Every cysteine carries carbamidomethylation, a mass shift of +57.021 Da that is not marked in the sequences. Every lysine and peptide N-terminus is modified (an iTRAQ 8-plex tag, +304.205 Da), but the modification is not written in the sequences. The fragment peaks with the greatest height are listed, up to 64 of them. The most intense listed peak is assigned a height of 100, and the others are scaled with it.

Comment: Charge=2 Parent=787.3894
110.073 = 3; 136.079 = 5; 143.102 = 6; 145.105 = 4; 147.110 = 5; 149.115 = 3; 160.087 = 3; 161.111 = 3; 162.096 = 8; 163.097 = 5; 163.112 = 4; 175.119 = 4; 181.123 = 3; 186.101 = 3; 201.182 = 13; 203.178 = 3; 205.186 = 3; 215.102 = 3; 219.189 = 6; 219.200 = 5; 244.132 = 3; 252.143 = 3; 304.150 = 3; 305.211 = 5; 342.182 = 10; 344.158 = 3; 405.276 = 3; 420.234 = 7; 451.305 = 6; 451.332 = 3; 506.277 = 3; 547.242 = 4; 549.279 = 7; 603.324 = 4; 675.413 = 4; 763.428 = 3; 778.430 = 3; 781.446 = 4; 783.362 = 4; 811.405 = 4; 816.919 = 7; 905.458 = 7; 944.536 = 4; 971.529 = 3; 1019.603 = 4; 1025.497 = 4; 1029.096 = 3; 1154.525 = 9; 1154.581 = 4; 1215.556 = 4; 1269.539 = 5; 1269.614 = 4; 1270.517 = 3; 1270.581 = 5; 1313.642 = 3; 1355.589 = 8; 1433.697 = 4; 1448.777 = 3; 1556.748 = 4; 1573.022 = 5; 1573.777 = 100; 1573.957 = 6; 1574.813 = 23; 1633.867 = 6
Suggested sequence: DEEINYFPSR
Posterior probability: 0.90
PTMs: only the fixed ones; Elemental formula: C63[13C]7H104N17[15N]O23; Intensity explained: 36%; Bond coverage: 5 of 9; Observed mass: 1572.764 Da
Peak assignments: 1573.777 = precursor | 342.182 = y(3)-NH3 | 905.458 = b(5) | 549.279 = b(2) | 420.234 = b(1) | 305.211 = intact tag | 1025.497 = y(8) | 175.119 = y(1) | 506.277 = y(4)

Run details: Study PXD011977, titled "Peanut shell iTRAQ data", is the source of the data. The sample was sourced from Arachis hypogaea. The sample: run type: fraction series; material: shell; extract: high-pH reversed-phase peptide fraction; itraq channels: mixed treatment conditions. Digest: trypsin. Instrument for these spectra: TripleTOF 5600.